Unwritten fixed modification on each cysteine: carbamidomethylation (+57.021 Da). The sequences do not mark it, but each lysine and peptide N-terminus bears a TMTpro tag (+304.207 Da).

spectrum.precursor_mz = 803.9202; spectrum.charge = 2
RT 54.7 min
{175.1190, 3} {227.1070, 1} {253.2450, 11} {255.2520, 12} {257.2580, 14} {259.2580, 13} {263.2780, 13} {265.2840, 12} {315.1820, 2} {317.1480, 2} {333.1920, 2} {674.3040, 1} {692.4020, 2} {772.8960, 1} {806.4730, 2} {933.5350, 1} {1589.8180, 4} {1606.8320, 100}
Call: QTSALQPEDASR [90%]
Chemical formula: C60[13C]7H112N18[15N]2O25 | Error: -1.5 ppm | Intensity explained: 57% | Bonds covered: 4 of 11 | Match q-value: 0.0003 | Species: Cricetulus griseus | Observed mass: 1605.826 Da | Order taken from the database: Q1-A4, L5-Q6, P7-D9, A10-S11
Peak labels: 1606.8320 is p | 175.1190 is y1 | 315.1820 is y3-H2O | 333.1920 is y3 | 692.4020 is b4 | 674.3040 is y6 | 933.5350 is b6

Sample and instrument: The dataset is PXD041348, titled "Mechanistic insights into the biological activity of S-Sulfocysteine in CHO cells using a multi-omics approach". Organism(s): Cricetulus griseus. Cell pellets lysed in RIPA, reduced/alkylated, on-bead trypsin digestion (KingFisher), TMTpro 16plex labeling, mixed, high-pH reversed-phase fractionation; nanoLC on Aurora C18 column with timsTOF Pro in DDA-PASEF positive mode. Digested with trypsin. Acquired on timsTOF Pro.